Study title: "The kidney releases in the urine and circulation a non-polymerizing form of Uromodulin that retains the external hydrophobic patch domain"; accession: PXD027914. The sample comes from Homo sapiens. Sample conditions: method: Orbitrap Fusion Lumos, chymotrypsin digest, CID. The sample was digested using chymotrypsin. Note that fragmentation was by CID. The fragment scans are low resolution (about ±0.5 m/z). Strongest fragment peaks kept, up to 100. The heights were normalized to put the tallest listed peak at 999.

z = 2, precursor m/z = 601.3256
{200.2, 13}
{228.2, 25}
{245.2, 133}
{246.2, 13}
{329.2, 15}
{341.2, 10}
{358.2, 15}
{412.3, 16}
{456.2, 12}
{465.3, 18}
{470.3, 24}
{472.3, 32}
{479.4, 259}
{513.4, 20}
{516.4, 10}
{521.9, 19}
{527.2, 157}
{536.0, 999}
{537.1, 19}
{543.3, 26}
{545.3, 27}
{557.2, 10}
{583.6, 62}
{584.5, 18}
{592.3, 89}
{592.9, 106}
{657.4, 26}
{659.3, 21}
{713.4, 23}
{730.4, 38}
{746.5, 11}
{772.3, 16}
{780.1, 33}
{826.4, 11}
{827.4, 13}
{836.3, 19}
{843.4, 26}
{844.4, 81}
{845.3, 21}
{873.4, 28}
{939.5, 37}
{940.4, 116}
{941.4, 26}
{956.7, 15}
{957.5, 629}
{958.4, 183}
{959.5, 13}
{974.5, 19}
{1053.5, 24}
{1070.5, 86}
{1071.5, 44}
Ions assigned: b2+ (228.2) | y2+ (245.2) | y3+ (358.2) | y4+ (472.3) | b5-H2O+ (527.2) | y5+ (543.3) | b5+ (545.3) | precursor-H2O++ (592.3) | y6+ (657.4) | b6+ (659.3) | b7-NH3+ (713.4) | b7+ (730.4) | b8+ (844.4) | b8+ isotope (845.3) | y8+ (873.4) | b9-H2O+ (939.5) | b9-NH3+ (940.4) | b9-NH3+ isotope (941.4) | b9+ (957.5) | b9+ isotope (958.4) | b10-NH3+ (1053.5) | b10+ (1070.5) | b10+ isotope (1071.5)
Peptide: NLTTDNANILL (confident, 99%)
Elemental formula: C51H88N14O19
Monoisotopic mass: 1200.6350 Da
Share of listed intensity explained: 51%
Bonds covered: 8 of 10
Protein: Keratin, type I cytoskeletal 10 (KRT10, P13645)
Position in protein: 212-222
Protein's organism: Homo sapiens
Precursor neutral mass: 1200.637 Da
Residues whose order the peaks leave open: N1-L2, T4-D5